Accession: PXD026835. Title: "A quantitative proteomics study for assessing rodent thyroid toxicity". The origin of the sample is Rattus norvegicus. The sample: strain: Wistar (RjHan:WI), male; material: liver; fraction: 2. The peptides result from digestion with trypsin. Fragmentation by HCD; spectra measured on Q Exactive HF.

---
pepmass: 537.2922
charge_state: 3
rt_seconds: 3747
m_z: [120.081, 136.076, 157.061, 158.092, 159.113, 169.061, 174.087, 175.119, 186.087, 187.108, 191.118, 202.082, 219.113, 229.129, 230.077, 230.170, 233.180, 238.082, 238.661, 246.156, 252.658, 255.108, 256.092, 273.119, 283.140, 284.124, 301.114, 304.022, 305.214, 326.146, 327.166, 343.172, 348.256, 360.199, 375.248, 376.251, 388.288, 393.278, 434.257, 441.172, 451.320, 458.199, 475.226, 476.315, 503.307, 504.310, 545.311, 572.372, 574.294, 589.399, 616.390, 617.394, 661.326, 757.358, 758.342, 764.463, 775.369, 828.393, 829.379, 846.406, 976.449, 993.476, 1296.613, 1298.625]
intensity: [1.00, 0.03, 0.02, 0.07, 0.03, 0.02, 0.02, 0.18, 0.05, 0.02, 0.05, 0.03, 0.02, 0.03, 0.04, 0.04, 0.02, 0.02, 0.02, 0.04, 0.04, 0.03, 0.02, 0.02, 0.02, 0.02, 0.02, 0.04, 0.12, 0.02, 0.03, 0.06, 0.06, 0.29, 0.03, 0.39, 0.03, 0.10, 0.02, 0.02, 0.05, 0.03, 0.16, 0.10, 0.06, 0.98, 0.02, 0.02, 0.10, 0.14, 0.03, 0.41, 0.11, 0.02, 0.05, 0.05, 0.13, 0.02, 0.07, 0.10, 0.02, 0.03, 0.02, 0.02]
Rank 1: (+304.21)-AQIFANSVDNAR - 99%
Formula: C63[13C]7H113N19[15N]2O22; Theoretical neutral mass: 1608.8545 Da; Protein: Keratin, type I cytoskeletal 18 (Krt18, Q5BJY9); Position in protein: 131-142; Organism: Rattus norvegicus; Order not fixed by the main ion series: none
Peak annotations: 175.119 y1, 246.156 y2, 360.199 y3, 475.226 y4, 574.294 y5, 661.326 y6, 775.369 y7, 846.406 y8, 993.476 y9, 376.251 b1, 504.310 b2, 617.394 b3, 764.463 b4, 158.092 y1-NH3, 229.129 y2-NH3, 343.172 y3-NH3, 458.199 y4-NH3, 757.358 y7-H2O, 758.342 y7-NH3, 828.393 y8-H2O, 829.379 y8-NH3, 976.449 y9-NH3, 348.256 a1, 476.315 a2, 589.399 a3, 159.113 internal-SV-CO, 174.087 internal-NS-CO, 186.087 internal-AN, 187.108 internal-SV, 191.118 internal-FA-CO, 202.082 internal-NS, 219.113 internal-FA, 230.077 internal-DN, 255.108 internal-ANS-H2O, 273.119 internal-ANS, 301.114 internal-DNA, 120.081 immonium F, 305.214 cleaved tag